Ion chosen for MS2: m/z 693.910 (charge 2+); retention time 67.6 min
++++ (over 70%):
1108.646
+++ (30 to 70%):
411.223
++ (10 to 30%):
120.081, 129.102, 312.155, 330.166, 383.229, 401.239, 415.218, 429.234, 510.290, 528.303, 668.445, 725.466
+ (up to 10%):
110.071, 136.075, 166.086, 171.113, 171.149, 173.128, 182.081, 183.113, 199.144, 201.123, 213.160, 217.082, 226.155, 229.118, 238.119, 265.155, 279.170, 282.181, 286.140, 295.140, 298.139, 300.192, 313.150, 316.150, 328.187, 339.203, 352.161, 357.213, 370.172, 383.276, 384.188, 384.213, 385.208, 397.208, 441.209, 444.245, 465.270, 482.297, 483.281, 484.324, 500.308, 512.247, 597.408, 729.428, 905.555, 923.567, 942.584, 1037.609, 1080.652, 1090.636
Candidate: RIITLAGPTNAIF, 99%
Theoretical neutral mass: 1385.8031 Da
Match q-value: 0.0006
Taxon: Homo sapiens
Measured neutral mass: 1385.805 Da
Ions assigned: 166.086 = y1, 279.170 = y2, 383.276 = b3, 484.324 = b4, 597.408 = b5, 668.445 = b6, 725.466 = b7, 923.567 = b9, 1037.609 = b10, 1108.646 = b11, 905.555 = b9-H2O, 1090.636 = b11-H2O, 1080.652 = a11, 295.140 = internal-PTN-H2O, 313.150 = internal-PTN, 339.203 = internal-LAGP, 370.172 = internal-GPTN, 384.188 = internal-PTNA, 120.081 = F immonium

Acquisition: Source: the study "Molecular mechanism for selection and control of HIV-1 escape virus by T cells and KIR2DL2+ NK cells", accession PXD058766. Organisms in this study: Homo sapiens and Human immunodeficiency virus 1. Conditions of this sample: strain: CD4.221-C*12:02; material: B lymphoblastoid cells; treatment: HIV-1 NL4-3 PolV472A infection; genotype: virus Pol V472A mutant; time: 3 days post infection; extract: HLA class I peptides (W6/32 immunoprecipitation); fraction: even fraction pool. The samples were not digested with a protease. MS used: Q Exactive HF.